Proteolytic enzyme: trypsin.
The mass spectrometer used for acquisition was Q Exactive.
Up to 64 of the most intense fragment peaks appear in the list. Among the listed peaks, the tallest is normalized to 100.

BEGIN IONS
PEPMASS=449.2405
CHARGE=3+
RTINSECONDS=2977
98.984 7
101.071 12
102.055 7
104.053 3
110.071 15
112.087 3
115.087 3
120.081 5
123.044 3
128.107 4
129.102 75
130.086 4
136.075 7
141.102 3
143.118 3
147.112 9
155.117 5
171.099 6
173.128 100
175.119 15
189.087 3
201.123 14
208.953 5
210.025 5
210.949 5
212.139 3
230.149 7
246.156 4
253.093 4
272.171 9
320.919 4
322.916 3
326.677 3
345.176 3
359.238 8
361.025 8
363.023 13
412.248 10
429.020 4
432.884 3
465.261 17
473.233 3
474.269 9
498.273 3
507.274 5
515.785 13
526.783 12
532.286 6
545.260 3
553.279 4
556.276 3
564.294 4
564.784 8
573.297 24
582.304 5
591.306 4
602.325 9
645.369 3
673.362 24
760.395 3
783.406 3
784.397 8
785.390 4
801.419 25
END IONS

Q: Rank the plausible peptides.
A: TVDTKQAQDLAR (0.99)

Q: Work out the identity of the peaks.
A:
101.07	immonium Q
112.09	immonium R-NH3
173.13	a2
175.12	y1
201.12	b2
212.14	int TK-H2O
230.15	int TK
246.16	y2
345.18	int DTK
359.24	y3
465.26	y8^2
473.23	int DTKQ
474.27	y4
507.27	y9-NH3^2
515.79	y9^2
564.29	y10-H2O^2
564.78	y10-NH3^2
573.30	y10^2
602.33	y5
783.41	y7-H2O
784.40	y7-NH3
801.42	y7

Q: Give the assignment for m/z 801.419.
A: The ion observed at m/z 801.419 is y7. It represents the last 7 residues (QAQDLAR), charge 1+.

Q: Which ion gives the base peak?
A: m/z 173.128: a2, the first 2 residues (TV), charge 1+, minus CO.